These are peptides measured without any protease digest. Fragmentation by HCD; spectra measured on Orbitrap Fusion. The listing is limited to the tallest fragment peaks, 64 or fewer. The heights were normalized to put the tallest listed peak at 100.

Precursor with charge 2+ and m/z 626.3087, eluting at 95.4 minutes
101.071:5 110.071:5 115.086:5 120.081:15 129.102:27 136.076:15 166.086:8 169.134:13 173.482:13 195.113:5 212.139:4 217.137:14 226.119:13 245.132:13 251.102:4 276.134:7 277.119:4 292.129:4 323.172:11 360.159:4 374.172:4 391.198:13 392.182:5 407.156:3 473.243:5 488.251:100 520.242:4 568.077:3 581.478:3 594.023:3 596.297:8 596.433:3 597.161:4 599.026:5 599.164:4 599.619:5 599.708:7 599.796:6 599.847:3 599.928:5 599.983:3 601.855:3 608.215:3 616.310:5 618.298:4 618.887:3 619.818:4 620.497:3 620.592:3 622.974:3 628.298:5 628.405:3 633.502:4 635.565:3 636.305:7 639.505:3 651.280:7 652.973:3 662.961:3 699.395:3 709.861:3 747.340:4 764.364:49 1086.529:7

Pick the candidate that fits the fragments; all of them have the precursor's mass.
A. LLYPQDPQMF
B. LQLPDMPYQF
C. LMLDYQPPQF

Answer: C
Looking at matched b and y ions, we get 2 for A, 2 for B and 9 for C.

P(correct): 0.99
Explained peaks:
mz,ion
166.086,y1
391.198,y3
488.251,y4
616.310,y5
245.132,b2
473.243,b4
636.305,b5
764.364,b6
1086.529,b9
276.134,y2-H2O
277.119,y2-NH3
374.172,y3-NH3
618.298,b5-H2O
747.340,b6-NH3
217.137,a2
195.113,int(PP)
226.119,int(QP)
292.129,int(YQ)
323.172,int(QPP)
360.159,int(MLD)
392.182,int(LDY)
407.156,int(DYQ)
520.242,int(LDYQ)
101.071,imm. Q
120.081,imm. F
136.076,imm. Y